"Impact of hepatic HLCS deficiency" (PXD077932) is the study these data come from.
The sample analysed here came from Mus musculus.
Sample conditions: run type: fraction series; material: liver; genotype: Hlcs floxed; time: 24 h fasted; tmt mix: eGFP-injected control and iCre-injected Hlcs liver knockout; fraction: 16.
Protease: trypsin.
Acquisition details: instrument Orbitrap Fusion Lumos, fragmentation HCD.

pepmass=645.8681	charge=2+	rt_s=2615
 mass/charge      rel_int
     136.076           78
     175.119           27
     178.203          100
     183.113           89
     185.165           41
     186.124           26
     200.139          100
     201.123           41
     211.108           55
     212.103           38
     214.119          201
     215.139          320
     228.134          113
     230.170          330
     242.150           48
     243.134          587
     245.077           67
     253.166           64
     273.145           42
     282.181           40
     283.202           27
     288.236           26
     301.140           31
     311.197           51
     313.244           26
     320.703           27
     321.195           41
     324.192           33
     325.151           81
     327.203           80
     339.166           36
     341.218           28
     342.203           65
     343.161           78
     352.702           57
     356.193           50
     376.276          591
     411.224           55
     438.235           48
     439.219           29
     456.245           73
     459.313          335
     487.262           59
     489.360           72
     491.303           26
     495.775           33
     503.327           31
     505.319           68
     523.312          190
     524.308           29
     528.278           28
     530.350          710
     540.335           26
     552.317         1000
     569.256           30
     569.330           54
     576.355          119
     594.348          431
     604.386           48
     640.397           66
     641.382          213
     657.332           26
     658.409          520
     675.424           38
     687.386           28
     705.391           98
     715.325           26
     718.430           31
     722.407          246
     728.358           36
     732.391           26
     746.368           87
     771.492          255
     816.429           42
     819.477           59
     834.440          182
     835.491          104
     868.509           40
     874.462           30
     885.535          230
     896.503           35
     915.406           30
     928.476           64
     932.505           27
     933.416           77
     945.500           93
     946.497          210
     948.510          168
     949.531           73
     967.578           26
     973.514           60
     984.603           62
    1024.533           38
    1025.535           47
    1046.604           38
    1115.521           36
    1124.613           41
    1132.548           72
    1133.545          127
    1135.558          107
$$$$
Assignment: LEVNLQAM(ox)K(tmt)
Conf.: secure
Mods: oxidation on M8 and a TMT 6/10/11-plex tag on K9 | Monoisotopic mass: 1289.7216 Da | Error: +0.0 ppm | Protein: Myosin-9 (Myh9, Q8VDD5) | Observed mass: 1289.722 Da
Fragment assignments: 215.14: a2+; 230.17: cleaved tag; 243.13: b2+; 324.19: b3-H2O+; 325.15: internal EVN-H2O; 327.20: internal VNL; 342.20: b3+; 343.16: internal EVN; 356.19: internal NLQ; 376.28: y1+; 438.24: b4-H2O+; 439.22: b4-NH3+; 456.25: b4+; 459.31: y2-CH4SO+; 523.31: y2+; 530.35: y3-CH4SO+; 569.33: b5+; 594.35: y3+; 658.41: y4-CH4SO+; 722.41: y4+; 771.49: y5-CH4SO+; 835.49: y5+; 885.54: y6-CH4SO+; 932.51: y6-NH3+; 949.53: y6+; 984.60: y7-CH4SO+